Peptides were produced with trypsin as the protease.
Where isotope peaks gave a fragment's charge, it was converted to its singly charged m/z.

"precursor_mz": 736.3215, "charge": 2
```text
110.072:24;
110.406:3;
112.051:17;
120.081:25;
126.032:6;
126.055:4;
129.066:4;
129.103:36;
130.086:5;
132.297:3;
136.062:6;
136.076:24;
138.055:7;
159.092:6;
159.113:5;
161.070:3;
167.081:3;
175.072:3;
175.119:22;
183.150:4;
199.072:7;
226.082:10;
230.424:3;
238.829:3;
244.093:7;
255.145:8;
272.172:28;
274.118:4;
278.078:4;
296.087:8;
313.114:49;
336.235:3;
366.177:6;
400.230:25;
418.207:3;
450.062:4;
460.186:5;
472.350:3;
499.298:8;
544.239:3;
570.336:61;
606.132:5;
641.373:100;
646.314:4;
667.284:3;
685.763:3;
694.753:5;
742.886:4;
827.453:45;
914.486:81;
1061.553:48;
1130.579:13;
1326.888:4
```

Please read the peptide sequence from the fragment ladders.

For the precursor at m/z 736.3215 in charge state 2+, the neutral mass is 1470.628 Da.

y ladder as read from the C-terminus, with water plus a proton (19.018) as the base:
y1 175.119: +156.101 = R
y2 272.172: +97.053 = P
y3 400.230: +128.058 = Q
y4 499.298: +99.068 = V
y5 570.336: +71.038 = A
y6 641.373: +71.037 = A
y7 827.453: +186.080 = W
y8 914.486: +87.033 = S
y9 1061.553: +147.067 = F
Between the last y ion and the whole peptide (MH+): 410.08 = a stretch that the mass alone does not identify

That gives [410.08]FSWAAVQPR; these steps do not settle the rest.

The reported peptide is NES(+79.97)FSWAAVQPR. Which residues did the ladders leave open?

410.08: NES(+79.97), 410.084 by calculation
Calculated mass 1470.629 Da; observed 1470.628 Da.

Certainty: 99%
Assignments:
  120.081 F immonium
  159.092 W immonium
  175.119 y(1)
  226.082 b(2)-H2O
  244.093 b(2)
  255.145 y(2)-NH3
  272.172 y(2)
  274.118 internal-SW
  313.114 b(3)-H3PO4
  400.230 y(3)
  460.186 b(4)-H3PO4
  499.298 y(4)
  570.336 y(5)
  641.373 y(6)
  827.453 y(7)
  914.486 y(8)
  1061.553 y(9)
  1130.579 y(10)-H3PO4